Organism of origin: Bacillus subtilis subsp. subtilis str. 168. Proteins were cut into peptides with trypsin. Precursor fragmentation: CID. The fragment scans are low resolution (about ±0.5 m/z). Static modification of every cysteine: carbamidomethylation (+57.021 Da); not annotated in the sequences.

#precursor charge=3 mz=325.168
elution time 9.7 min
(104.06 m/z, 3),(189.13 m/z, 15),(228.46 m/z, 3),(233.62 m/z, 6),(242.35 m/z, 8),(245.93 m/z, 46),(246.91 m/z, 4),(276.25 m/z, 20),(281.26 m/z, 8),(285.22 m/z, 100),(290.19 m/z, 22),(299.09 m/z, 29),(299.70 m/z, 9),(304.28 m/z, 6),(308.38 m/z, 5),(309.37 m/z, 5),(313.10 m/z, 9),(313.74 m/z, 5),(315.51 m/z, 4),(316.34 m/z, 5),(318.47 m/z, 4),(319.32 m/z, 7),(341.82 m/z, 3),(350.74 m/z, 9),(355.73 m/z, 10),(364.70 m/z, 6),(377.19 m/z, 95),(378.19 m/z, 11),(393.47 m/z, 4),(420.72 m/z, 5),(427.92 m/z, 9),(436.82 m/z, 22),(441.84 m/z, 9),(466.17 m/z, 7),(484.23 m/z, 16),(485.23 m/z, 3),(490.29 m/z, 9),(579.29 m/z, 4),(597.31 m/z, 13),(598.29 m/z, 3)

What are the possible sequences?
TSHSAIMAR
Est. probability: 99%

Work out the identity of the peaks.
y3 = 377.19 | y4^2+ = 245.93 | b6^2+ = 299.09 | y8^2+ = 436.82 | b6-H2O^2+ = 290.19 | b5 = 484.23 | b2 = 189.13 | b6 = 597.31 | y3 iso1 = 378.19 | b7-H2O^2+ = 355.73 | y4 = 490.29 | y8-H2O^2+ = 427.92 | y5^2+ = 281.26 | b5-H2O = 466.17 | b5-H2O^2+ = 233.62 | b7^2+ = 364.70 | b6-H2O = 579.29 | b6 iso1 = 598.29 | b5 iso1 = 485.23 | immonium M = 104.06

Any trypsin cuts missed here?
No missed sites.

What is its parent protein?
Phosphoenolpyruvate-protein phosphotransferase (ptsI, P08838), residues 187 to 195.

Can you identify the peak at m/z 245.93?
The peak at m/z 245.93 belongs to y4^2+, i.e. the last 4 residues (IMAR), charge 2+.

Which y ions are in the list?
y3, y4, y5 and y8.